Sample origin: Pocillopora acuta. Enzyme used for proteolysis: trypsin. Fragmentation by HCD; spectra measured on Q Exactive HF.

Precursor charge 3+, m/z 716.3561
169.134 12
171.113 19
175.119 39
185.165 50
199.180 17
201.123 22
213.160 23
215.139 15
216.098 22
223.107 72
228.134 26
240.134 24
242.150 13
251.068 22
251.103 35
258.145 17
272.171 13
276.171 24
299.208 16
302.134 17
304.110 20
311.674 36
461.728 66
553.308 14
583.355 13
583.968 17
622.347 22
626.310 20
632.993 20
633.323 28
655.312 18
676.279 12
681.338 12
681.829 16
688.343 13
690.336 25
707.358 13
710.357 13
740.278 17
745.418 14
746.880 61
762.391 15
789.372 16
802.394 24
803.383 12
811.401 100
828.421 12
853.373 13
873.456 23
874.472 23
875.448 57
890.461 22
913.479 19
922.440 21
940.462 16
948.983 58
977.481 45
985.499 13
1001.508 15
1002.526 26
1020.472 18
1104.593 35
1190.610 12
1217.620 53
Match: SYFKELQTLDGGADSGFRR
Conf.: firm
Alternative assignments: none found
Mods: none | Elemental formula: C94H143N27O31 | Monoisotopic mass: 2146.0443 Da | Explained intensity: 52% | Order not shown by the fragments: S1-Y2, T8-D10, G11-D14, S15-R18
Assignments: {"y1": 175.12, "y5": 622.35, "y5(2+)": 311.67, "y9(2+)": 461.73, "y12(2+)": 626.31, "y13(2+)": 690.34, "y14(2+)": 746.88, "y15(2+)": 811.40, "y16(2+)": 875.45, "y16(3+)": 583.97, "y17(2+)": 948.98, "y17(3+)": 632.99, "b2": 251.10, "b5": 655.31, "y13-18(2+)": 681.34, "y13-17(2+)": 681.83, "y15-18(2+)": 802.39, "y17-17(2+)": 940.46, "a2": 223.11, "parent-18(3+)": 710.36, "TL internal": 215.14, "KE-18 internal": 240.13, "LQ internal": 242.15, "KE internal": 258.15, "FK internal": 276.17, "y17(3+)+i": 633.32}